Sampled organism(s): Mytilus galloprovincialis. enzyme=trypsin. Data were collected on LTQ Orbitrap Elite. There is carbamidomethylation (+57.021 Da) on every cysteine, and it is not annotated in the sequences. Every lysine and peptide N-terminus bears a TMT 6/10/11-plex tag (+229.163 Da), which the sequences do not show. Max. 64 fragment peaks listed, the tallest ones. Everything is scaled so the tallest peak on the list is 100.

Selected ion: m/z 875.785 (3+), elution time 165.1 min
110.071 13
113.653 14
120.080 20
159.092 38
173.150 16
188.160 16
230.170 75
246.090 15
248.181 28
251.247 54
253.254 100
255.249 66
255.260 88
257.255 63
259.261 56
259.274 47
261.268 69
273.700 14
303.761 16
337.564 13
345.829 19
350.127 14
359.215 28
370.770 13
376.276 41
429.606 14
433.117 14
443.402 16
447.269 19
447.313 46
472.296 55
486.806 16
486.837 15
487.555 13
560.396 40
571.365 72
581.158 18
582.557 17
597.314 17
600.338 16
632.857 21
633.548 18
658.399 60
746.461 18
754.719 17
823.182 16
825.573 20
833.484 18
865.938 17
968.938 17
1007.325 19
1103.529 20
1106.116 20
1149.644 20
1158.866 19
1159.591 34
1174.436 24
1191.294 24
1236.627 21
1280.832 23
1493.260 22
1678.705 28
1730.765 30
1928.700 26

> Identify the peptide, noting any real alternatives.
1) ELVSWSNNMVSAMNSGELAK [99%]

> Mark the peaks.
376.276 y1; 447.313 y2; 560.396 y3; 746.461 y5; 833.484 y6; 359.215 b1; 472.296 b2; 571.365 b3; 658.399 b4; 1159.591 b8; 159.092 Imm-W; 230.170 whole tag

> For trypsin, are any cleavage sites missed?
No missed cleavages.

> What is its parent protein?
Spectrin beta (MGAL_10B013997, A0A8B6ERW8), residues 720 to 739.